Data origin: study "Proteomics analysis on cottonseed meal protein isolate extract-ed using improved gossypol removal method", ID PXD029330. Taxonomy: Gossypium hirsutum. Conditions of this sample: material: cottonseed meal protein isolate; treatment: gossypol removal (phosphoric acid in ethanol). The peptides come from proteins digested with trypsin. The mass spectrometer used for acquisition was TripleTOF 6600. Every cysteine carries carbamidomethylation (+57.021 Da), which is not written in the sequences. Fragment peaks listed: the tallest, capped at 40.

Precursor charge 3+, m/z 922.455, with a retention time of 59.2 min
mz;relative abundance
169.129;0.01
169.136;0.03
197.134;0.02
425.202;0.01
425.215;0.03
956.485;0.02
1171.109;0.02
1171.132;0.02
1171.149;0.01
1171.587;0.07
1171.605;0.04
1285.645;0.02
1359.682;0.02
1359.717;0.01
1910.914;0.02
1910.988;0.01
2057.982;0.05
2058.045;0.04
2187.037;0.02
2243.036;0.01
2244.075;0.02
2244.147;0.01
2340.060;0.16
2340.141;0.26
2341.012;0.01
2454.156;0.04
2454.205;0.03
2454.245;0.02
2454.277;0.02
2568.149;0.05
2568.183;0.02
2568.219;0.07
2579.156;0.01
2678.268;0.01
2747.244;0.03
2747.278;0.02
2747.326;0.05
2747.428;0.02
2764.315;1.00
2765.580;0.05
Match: PVNNPGQFEEFFPAGSQRPQSYLR
Estimated probability: 60%
Runners-up: something else (confidence 40%)
Precursor neutral mass: 2764.343 Da
Assigned peaks: 1359.717 y12; 956.485 y16 2+; 2187.037 y18; 2244.075 y19; 425.215 b4; 169.136 a2